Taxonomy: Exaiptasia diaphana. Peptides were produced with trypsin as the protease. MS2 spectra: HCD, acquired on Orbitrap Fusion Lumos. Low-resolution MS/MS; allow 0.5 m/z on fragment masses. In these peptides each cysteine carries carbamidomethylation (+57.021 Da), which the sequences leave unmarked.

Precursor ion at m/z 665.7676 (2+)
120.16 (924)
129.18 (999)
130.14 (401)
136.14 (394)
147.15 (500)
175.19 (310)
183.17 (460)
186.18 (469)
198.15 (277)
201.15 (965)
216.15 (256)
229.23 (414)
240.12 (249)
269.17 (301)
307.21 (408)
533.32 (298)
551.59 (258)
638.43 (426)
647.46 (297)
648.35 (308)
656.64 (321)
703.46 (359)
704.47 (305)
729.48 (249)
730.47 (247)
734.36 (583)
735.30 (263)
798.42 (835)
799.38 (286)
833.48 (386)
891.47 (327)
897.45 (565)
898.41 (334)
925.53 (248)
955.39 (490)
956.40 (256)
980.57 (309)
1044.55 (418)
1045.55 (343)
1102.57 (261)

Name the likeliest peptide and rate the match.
{"EVFGDM[Oxidation]EEACK": "99%"}

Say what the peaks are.
F immonium at 120.16 | y1-H2O at 129.18 | y1 at 147.15 | a2 at 201.15 | b2 at 229.23 | y2 at 307.21 | y9²⁺ at 551.59 | parent-H2O²⁺ at 656.64 | y7 at 898.41 | y8 at 955.39 | y8+i at 956.40 | y9 at 1102.57

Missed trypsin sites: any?
No site was missed.

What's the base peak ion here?
m/z 129.18 is y1-H2O: the last residue (K), charge 1+ after loss of water.